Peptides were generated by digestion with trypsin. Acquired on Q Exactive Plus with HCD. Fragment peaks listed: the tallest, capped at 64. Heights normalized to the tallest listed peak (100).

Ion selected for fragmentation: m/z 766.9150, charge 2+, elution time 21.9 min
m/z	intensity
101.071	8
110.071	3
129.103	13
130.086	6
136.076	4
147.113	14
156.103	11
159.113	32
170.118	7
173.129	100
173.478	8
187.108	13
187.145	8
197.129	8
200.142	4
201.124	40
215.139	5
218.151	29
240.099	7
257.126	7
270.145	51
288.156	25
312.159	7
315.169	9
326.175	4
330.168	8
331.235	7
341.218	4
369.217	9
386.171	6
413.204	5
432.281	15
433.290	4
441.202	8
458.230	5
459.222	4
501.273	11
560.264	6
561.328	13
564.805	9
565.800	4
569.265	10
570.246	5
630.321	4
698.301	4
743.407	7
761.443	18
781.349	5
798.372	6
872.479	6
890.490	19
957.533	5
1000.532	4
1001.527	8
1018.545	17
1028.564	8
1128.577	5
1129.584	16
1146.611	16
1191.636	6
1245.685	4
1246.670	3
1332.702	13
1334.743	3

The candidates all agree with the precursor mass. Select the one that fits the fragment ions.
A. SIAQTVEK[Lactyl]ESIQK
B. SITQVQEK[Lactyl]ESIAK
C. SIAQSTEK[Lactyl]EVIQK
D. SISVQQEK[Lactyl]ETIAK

Answer: D
Matched b and y fragment ions: 4 for A, 5 for B, 3 for C and 13 for D.

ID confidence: 0.90
Ions assigned: 101.071 imm. Q, 129.103 y1-H2O, 130.086 y1-NH3, 147.113 y1, 159.113 SV-CO internal, 173.129 a2, 187.108 SV internal, 187.145 TI-CO internal, 197.129 TI-H2O internal, 200.142 y2-H2O, 201.124 b2, 215.139 TI internal, 218.151 y2, 257.126 QQ internal, 270.145 b3-H2O, 288.156 b3, 312.159 EK[Lactyl]-H2O internal, 315.169 SVQ internal, 330.168 EK[Lactyl] internal, 331.235 y3, 369.217 b4-H2O, 386.171 QQE internal, 432.281 y4, 458.230 QEK[Lactyl] internal, 561.328 y5, 564.805 y9-H2O++, 761.443 y6, 872.479 y7-H2O, 890.490 y7, 1000.532 y8-H2O, 1001.527 y8-NH3, 1018.545 y8, 1129.584 y9-NH3, 1146.611 y9, 1245.685 y10, 1332.702 y11